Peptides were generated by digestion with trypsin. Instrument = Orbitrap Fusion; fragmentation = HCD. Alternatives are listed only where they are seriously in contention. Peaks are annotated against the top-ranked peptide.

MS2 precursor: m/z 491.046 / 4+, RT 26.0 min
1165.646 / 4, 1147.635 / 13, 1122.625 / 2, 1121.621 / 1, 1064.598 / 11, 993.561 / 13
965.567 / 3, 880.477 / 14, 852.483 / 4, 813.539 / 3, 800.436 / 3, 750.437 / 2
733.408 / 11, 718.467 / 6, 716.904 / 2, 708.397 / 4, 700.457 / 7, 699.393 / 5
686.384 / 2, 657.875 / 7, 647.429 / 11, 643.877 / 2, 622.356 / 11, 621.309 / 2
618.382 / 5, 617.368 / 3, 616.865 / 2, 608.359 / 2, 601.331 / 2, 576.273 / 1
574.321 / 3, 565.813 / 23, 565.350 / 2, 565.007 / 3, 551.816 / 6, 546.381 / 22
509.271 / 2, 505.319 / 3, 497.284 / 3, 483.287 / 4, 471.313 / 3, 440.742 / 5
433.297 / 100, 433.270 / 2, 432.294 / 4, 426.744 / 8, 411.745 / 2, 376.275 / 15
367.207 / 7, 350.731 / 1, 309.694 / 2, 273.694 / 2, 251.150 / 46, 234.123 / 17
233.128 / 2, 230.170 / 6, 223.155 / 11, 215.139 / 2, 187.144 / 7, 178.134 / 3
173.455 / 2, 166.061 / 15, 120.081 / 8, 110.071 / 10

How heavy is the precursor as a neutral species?
It is 1960.155 Da, since (m/z − 1.00728) × 4 gives that value.

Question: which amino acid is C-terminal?
It is lysine (K).

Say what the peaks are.
376.275 y1 +K(tmt); 433.297 y2 +G; 546.381 y3 +L; 273.694 y3++; 647.429 y4 +T; 718.467 y5 +A; 251.150 b2 +LH; 565.813 b7++; 622.356 b8++ +I; 657.875 b9++ +A; 708.397 b10++ +T; 700.457 y5-H2O; 350.731 y5-H2O++; 813.539 y6-H2O; 699.393 b10-H2O++; 223.155 a2; 187.144 internal TL-CO; 215.139 internal TL; 618.382 internal PYK(tmt); 733.408 internal PYK(tmt)D; 880.477 internal PYK(tmt)DF; 993.561 internal PYK(tmt)DFI; 110.071 immonium H; 120.081 immonium F; 230.170 intact tag

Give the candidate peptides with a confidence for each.
LHPYK(tmt)DFIATLGK(tmt)
ID confidence: 0.99

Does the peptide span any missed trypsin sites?
1, after K5.

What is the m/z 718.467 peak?
The peak at m/z 718.467 is y5: the last 5 residues (ATLGK), charge 1+.

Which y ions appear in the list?
y1, y2, y3, y4 and y5.

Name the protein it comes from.
Prostatic acid phosphatase (ACP3, P15309), residues 181 to 193.